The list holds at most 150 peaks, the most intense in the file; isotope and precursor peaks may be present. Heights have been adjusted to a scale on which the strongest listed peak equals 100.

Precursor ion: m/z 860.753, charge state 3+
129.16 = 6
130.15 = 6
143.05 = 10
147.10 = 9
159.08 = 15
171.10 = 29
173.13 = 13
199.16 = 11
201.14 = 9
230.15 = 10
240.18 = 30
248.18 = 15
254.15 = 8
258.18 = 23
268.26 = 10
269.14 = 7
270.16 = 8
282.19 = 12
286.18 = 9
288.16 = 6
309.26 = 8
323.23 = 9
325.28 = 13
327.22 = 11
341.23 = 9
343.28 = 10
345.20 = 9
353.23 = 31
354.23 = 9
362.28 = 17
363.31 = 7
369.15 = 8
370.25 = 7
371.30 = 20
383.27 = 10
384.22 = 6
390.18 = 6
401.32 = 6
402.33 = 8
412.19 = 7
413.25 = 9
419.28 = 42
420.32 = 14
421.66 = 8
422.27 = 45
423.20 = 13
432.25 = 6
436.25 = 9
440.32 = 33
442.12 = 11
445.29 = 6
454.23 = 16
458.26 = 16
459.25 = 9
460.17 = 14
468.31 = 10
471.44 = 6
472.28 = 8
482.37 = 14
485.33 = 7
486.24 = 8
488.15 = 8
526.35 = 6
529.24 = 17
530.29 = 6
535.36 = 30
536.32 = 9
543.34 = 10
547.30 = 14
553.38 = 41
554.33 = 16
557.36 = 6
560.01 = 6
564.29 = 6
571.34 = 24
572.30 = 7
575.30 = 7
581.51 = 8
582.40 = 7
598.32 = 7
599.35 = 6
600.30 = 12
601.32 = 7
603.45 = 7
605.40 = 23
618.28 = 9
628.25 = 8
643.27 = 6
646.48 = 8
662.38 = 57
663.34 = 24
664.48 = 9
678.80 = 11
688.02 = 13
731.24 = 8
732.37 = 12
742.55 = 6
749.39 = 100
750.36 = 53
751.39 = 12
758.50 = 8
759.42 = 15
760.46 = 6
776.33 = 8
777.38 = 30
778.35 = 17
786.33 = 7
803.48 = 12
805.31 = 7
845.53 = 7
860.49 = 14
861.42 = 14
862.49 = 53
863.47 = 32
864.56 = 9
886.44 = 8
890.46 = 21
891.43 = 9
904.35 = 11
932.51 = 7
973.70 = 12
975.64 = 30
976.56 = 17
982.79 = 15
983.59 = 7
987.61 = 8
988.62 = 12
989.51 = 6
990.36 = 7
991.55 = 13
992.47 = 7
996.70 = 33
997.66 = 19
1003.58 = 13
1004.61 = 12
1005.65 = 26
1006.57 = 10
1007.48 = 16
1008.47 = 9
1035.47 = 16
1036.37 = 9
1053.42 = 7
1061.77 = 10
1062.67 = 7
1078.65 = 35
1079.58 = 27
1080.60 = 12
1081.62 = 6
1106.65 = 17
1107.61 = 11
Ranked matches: {"VASISLPTSCASAGTQCLIS[+27.9949]GWGNTK": "20%", "VASISLPTSCASAGT[+27.9949]QCLISGWGNTK": "5%", "VASISLPTSCAS[+27.9949]AGTQCLISGWGNTK": "5%"}
Too few site-determining ions to place the modification firmly.
Precursor neutral mass: 2579.237 Da
What each peak is (first sequence): [(147.10, "y1"), (248.18, "y2"), (362.28, "y3"), (419.28, "y4"), (605.40, "y5"), (662.38, "y6"), (777.38, "y7"), (890.46, "y8"), (1003.58, "y9"), (1106.65, "y10"), (732.37, "y14(2+)"), (1005.65, "y20(2+)"), (171.10, "b2"), (258.18, "b3"), (371.30, "b4"), (458.26, "b5"), (571.34, "b6"), (988.62, "b21(2+)"), (129.16, "y1-18"), (130.15, "y1-17"), (345.20, "y3-17"), (401.32, "y4-18"), (759.42, "y7-18"), (240.18, "b3-18"), (353.23, "b4-18"), (440.32, "b5-18"), (553.38, "b6-18"), (343.28, "a4"), (230.15, "a3 or y2-18"), (159.08, "imm. W"), (354.23, "b4-18 isotope"), (420.32, "y4 isotope"), (554.33, "b6-18 isotope"), (572.30, "b6 isotope"), (663.34, "y6 isotope"), (760.46, "y7-18 isotope"), (778.35, "y7 isotope"), (891.43, "y8 isotope"), (1107.61, "y10 isotope")]

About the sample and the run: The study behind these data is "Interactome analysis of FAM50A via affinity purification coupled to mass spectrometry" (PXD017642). Organism of origin: Homo sapiens. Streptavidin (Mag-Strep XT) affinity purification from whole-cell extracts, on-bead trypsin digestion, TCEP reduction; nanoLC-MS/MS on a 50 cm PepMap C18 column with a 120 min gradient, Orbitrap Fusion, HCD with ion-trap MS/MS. The sample: strain: HEK-293T/17; material: cells, whole-cell extract; extract: streptavidin affinity purification, on-bead tryptic digest. For digestion, trypsin was used. Which instrument and fragmentation? Orbitrap Fusion and HCD. Fragment m/z values are accurate only to about 0.5.